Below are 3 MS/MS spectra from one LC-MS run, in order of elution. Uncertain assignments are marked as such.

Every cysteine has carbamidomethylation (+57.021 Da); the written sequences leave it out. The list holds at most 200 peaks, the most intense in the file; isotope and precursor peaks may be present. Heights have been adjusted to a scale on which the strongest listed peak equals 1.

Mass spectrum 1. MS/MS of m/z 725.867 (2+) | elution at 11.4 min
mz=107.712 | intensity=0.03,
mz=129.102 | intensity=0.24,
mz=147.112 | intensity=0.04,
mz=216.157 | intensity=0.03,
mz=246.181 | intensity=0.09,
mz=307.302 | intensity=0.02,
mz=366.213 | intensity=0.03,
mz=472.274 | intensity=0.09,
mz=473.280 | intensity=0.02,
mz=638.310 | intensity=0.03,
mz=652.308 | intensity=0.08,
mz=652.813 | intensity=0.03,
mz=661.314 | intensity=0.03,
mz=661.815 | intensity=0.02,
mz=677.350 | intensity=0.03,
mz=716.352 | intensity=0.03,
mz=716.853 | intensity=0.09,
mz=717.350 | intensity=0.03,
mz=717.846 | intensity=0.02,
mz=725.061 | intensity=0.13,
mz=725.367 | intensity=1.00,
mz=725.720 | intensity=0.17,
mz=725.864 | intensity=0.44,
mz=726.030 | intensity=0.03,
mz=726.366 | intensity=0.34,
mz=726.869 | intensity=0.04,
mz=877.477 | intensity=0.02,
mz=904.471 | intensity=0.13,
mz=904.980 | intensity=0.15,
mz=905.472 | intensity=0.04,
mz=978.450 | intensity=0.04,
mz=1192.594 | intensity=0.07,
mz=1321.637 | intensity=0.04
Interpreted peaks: no assignments
Best match: unassigned
Observed mass: 1449.719 Da

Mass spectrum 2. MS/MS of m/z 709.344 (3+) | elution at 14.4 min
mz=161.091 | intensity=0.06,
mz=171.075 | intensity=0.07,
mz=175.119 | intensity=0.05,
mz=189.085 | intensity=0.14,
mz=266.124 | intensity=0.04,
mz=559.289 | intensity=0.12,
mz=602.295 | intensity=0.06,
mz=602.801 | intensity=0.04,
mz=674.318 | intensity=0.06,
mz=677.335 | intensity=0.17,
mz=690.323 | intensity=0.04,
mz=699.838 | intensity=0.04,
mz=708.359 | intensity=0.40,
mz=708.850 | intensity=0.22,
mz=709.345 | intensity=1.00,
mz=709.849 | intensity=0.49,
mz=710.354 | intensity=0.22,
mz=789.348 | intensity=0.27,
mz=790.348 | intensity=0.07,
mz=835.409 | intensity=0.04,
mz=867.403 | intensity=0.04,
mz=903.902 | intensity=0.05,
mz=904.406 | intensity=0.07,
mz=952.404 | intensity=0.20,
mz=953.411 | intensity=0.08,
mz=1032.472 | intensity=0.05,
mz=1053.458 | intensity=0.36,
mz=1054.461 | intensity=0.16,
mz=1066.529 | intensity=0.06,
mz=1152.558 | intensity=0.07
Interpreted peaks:
mz,ion
161.091,a2
171.075,b2-H2O
175.119,y1
189.085,b2
559.289,y5
674.318,y6
789.348,y7
790.348,y7 13C
952.404,y8
953.411,y8 13C
1053.458,y9
1054.461,y9 13C
Best match: STGKNKGEATVTYDDQNAAR (fairly high, 90%)
Bonds covered: 7 of 19
Observed mass: 2125.010 Da

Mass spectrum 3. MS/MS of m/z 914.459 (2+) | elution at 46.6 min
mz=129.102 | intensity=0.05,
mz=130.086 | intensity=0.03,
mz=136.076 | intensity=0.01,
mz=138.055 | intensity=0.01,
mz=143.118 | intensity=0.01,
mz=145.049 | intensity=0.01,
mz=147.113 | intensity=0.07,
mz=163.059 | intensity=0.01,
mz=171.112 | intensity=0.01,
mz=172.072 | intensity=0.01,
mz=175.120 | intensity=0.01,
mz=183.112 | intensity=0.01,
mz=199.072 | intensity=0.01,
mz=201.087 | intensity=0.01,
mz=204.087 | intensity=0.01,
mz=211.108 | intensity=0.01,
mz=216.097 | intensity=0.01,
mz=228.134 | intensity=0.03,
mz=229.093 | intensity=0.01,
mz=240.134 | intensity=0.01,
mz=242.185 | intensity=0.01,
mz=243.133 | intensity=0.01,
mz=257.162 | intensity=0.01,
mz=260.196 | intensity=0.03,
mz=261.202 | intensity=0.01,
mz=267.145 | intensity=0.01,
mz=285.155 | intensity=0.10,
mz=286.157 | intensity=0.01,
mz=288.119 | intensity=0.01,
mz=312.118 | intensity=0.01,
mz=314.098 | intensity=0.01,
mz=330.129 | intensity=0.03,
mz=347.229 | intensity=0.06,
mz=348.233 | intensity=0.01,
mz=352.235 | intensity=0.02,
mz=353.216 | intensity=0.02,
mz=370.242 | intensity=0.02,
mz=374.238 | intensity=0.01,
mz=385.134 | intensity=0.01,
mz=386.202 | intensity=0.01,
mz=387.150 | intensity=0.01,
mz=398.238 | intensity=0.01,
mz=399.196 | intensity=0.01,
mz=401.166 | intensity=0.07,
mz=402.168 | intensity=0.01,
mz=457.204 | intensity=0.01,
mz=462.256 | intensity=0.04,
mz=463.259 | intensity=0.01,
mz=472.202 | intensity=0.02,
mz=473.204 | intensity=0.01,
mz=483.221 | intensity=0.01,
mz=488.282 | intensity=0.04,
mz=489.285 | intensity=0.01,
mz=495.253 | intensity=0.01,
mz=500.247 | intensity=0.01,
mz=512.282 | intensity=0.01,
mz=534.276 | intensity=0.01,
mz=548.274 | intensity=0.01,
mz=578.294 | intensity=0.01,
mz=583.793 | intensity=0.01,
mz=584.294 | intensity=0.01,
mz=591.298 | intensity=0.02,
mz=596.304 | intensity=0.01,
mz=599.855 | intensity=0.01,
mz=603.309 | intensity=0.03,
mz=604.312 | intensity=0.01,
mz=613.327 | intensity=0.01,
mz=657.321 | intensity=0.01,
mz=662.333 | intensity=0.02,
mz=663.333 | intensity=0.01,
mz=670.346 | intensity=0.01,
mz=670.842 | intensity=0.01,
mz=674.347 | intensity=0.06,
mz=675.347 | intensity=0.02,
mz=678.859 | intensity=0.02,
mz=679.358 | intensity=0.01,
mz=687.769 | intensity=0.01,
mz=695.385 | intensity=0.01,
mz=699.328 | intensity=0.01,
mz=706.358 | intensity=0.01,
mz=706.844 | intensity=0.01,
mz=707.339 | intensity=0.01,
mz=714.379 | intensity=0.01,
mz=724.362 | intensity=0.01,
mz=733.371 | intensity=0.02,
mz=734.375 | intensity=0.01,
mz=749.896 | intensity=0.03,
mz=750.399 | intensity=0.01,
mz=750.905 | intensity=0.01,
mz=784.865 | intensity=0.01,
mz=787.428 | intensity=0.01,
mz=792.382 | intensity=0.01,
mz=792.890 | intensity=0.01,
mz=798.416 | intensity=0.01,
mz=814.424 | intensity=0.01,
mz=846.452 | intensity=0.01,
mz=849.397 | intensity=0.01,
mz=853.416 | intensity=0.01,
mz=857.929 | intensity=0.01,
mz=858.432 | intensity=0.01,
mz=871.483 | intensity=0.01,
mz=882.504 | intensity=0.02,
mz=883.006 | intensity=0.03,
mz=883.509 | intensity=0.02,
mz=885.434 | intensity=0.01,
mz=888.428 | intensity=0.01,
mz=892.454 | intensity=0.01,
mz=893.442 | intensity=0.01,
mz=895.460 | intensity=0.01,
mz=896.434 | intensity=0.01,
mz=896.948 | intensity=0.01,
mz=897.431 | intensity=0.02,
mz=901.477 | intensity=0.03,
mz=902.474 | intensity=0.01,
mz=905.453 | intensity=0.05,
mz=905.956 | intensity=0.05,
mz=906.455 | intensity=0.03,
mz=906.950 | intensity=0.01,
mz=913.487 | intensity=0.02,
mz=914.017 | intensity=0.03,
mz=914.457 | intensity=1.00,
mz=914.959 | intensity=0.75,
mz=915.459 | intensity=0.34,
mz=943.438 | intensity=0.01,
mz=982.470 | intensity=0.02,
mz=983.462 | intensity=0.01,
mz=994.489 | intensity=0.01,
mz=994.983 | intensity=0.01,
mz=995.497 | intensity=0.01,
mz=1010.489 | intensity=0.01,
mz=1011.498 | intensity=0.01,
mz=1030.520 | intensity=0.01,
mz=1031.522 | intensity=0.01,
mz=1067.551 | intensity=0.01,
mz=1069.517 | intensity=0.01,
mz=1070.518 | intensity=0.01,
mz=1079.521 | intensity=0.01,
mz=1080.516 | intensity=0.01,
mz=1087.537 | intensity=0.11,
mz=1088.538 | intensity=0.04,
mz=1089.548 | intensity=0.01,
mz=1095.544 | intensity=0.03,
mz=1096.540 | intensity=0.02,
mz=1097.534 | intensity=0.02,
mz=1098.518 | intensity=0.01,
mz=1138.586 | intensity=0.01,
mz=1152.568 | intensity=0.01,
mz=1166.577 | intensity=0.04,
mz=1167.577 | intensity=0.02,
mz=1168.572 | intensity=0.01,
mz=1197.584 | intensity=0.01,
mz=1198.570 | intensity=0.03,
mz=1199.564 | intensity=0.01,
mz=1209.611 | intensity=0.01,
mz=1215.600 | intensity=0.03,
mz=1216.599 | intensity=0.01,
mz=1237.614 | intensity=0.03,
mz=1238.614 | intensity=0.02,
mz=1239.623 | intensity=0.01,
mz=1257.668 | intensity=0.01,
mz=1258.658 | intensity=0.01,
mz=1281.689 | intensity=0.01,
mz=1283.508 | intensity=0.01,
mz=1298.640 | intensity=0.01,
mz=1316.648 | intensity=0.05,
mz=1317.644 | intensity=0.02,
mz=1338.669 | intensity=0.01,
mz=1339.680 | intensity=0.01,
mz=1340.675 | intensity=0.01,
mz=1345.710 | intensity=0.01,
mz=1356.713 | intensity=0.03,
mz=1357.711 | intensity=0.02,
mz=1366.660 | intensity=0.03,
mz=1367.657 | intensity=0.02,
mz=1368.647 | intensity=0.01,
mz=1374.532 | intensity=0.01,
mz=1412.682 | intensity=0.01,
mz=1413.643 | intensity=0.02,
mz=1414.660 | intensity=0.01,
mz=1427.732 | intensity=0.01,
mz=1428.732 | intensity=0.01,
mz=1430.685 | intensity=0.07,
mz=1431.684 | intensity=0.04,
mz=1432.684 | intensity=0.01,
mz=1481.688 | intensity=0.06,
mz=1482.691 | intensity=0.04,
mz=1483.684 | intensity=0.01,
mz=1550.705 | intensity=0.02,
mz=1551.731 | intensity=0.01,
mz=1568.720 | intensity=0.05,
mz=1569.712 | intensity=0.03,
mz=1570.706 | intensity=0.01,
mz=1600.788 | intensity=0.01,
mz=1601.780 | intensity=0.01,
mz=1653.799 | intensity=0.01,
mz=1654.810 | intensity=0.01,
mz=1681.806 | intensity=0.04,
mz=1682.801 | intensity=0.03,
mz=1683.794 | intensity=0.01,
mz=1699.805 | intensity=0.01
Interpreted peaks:
mz,ion
129.102,y1-H2O
130.086,y1-NH3
147.113,y1
201.087,b2
240.134,internal AAP
242.185,y2-H2O
243.133,internal EI
260.196,y2
261.202,y2 13C
288.119,internal SEA
312.118,b3-H2O
330.129,b3
347.229,y3
348.233,y3 13C
387.150,internal AAED
401.166,b4
402.168,b4 13C
462.256,y4
463.259,y4 13C
472.202,b5
473.204,b5 13C
483.221,b9-NH3++
548.274,b10++
583.793,b11++
584.294,b11++ 13C
591.298,y5
662.333,y6
663.333,y6 13C
670.346,y12-NH3++
670.842,y12-NH3++ 13C
678.859,y12++
679.358,y12++ 13C
695.385,internal PQREIA
714.379,y13++
733.371,y7
734.375,y7 13C
749.896,y14++
750.399,y14++ 13C
750.905,y14++ 13C2
784.865,b15++
814.424,y15++
846.452,y8
853.416,b8
857.929,y16++
858.432,y16++ 13C
905.453,parent-H2O++
905.956,parent-H2O++ 13C
906.455,parent-H2O++ 13C2
906.950,parent-H2O++ 13C3
914.457,parent++
914.959,parent++ 13C
915.459,parent++ 13C2
1067.551,a10
1095.544,b10
1096.540,b10 13C
1138.586,a11
1166.577,b11
1167.577,b11 13C
1168.572,b11 13C2
1237.614,b12
1238.614,b12 13C
1239.623,b12 13C2
1338.669,a13
1339.680,y12-NH3
1340.675,y12-NH3 13C
1356.713,y12
1357.711,y12 13C
1366.660,b13
1367.657,b13 13C
1481.688,b14
1482.691,b14 13C
1483.684,b14 13C2
1550.705,b15-H2O
1568.720,b15
1569.712,b15 13C
1570.706,b15 13C2
1653.799,a16
1654.810,a16 13C
1681.806,b16
1682.801,b16 13C
1683.794,b16 13C2
Best match: [Acetyl]-ASEAAPQREIAAEDSIK (high, 99%)
Bonds covered: 14 of 16
Observed mass: 1826.903 Da
Likely interfering peptide: INGINTQGENIADNGGIK/2 at m/z 914.47, with b2 228.134, b3 285.155, y4 374.238, b4 398.238, y5 488.282, b5 512.282, y6 603.309, b6 613.327, y7 674.347, y8 787.428, b8 798.416, y9 901.477, y10 1030.520, y11 1087.537, y12 1215.600, y13 1316.648, y14 1430.685, y16 1600.788

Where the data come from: The specimen is from Nasonia vitripennis. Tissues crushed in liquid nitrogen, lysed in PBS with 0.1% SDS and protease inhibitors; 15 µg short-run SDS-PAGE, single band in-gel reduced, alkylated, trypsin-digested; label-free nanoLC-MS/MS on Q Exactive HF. Protease: trypsin. Spectra from Q Exactive HF.